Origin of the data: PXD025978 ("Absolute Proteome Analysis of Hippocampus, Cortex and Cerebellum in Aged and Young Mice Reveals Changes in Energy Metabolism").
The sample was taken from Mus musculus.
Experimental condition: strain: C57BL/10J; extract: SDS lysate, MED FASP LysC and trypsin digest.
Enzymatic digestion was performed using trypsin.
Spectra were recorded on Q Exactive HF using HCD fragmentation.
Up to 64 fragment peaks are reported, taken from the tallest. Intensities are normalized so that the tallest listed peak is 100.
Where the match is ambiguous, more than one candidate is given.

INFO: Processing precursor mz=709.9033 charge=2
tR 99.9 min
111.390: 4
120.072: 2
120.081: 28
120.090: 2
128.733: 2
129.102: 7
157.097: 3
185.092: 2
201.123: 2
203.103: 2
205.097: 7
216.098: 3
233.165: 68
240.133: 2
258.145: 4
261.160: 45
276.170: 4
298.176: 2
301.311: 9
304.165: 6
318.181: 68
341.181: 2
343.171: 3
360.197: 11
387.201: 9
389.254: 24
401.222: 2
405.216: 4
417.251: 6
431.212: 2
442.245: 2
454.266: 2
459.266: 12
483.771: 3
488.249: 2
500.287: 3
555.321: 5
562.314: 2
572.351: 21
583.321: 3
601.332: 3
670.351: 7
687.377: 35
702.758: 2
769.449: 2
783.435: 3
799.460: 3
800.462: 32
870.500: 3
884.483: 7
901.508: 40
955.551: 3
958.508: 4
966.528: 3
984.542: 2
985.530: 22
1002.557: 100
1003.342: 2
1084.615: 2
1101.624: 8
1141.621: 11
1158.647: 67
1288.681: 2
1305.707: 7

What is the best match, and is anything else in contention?
IFGVTTLDIVRAN
Confidence in the match: near certain

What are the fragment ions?
120.081 (imm(F)) | 129.102 (int. GV-CO) | 157.097 (int. GV) | 185.092 (int. TT-H2O) | 201.123 (int. VT) | 203.103 (int. TT) | 205.097 (int. FG) | 233.165 (a2) | 240.133 (int. GVT-H2O) | 258.145 (int. GVT) | 261.160 (b2) | 304.165 (int. FGV) | 318.181 (b3) | 343.171 (y3-NH3) | 360.197 (y3) | 389.254 (a4) | 405.216 (int. FGVT) | 417.251 (b4) | 431.212 (int. TTLD) | 442.245 (y4-NH3) | 459.266 (y4) | 500.287 (b5-H2O) | 555.321 (y5-NH3) | 572.351 (y5) | 601.332 (b6-H2O) | 670.351 (y6-NH3) | 687.377 (y6) | 783.435 (y7-NH3) | 800.462 (y7) | 884.483 (y8-NH3) | 901.508 (y8) | 984.542 (y9-H2O) | 985.530 (y9-NH3) | 1002.557 (y9) | 1101.624 (y10) | 1141.621 (y11-NH3) | 1158.647 (y11) | 1288.681 (y12-NH3) | 1305.707 (y12)

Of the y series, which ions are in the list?
y3, y4, y5, y6, y7, y8, y9, y10, y11 and y12.